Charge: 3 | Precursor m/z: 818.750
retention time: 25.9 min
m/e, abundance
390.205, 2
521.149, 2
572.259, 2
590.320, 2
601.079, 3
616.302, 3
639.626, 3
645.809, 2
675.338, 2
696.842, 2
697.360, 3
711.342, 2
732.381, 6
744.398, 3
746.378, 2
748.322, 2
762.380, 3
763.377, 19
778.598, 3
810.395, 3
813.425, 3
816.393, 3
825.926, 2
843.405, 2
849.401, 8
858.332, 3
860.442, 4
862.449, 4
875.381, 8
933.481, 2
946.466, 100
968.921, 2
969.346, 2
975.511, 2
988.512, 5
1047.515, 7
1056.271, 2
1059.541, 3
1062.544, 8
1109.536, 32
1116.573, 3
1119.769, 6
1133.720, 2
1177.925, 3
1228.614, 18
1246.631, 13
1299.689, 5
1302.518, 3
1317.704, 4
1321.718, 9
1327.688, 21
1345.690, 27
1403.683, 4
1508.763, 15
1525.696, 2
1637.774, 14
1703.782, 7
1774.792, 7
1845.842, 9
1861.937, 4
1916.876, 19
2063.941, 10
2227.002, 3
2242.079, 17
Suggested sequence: IVFAPHFYSPSVYPSSYFFAK
Conf.: 90%
PTMs: none
Explained intensity: 55%
Cleavages seen: 9 of 20
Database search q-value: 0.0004
Protein: Glycoside hydrolase family 5 domain-containing protein (P43SY_007086, A0AAD5Q9S7)
Residues: 404-424
Observed mass: 2453.228 Da
Stretches of unproven order: I1-V2, F3-Y8, P10-S11, Y17-K21
Peak identities:
mz,ion
675.338,y5+
696.842,y12++
762.380,y6+
849.401,y7+
946.466,y8+
975.511,b8+
1062.544,b9+
1109.536,y9+
1228.614,b11-H2O+
1246.631,b11+
1317.704,a12+
1327.688,b12-H2O+
1345.690,b12+
1508.763,b13+
2242.079,y19+

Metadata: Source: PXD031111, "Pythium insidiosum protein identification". This one is from Pythium sp. PV So7. Experimental condition: strain: Pi-S; material: cell-free culture filtrate; medium: Sabouraud dextrose broth; time: 7 days; treatment: 37 °C (body temperature). The peptides result from digestion with trypsin. Note that the instrument was Bruker Daltonics micrOTOF series.